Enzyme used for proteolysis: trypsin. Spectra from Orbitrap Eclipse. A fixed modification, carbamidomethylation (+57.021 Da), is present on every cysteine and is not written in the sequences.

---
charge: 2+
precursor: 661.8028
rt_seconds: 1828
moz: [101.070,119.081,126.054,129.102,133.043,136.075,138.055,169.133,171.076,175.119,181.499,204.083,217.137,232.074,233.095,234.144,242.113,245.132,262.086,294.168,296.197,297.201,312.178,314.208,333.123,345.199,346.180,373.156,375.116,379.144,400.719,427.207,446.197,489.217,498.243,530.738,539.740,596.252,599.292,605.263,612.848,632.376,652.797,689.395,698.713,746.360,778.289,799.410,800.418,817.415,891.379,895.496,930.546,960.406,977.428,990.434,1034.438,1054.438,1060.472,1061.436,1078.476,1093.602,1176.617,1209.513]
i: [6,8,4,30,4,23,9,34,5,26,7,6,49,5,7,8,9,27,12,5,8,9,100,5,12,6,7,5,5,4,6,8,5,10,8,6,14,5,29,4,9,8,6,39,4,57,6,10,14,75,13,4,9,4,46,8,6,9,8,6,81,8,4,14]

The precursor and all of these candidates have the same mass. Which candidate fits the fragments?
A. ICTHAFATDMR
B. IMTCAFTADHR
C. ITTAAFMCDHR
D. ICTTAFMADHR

IMTCAFTADHR, choice B.

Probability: 0.99
Peak annotations: 133.043 [immonium C(cam)]; 175.119 [y1]; 217.137 [a2]; 232.074 [int CA]; 233.095 [int MT]; 245.132 [b2]; 262.086 [int TC]; 294.168 [y2-H2O]; 312.178 [y2]; 333.123 [int TCA]; 346.180 [b3]; 379.144 [int CAF]; 427.207 [y3]; 489.217 [y8(2+)]; 498.243 [y4]; 530.738 [y9-H2O(2+)]; 539.740 [y9(2+)]; 596.252 [y10-H2O(2+)]; 599.292 [y5]; 605.263 [y10(2+)]; 652.797 [p-H2O(2+)]; 746.360 [y6]; 960.406 [y8-NH3]; 977.428 [y8]; 1060.472 [y9-H2O]; 1078.476 [y9]; 1209.513 [y10]
Probably mixed in: IKEEDEM(ox)YLQGTEVKR, charge 3, m/z 662.00; its peaks: 632.376 [y5]; 689.395 [y6]; 891.379 [b7]; 1054.438 [b8]; 1093.602 [y9]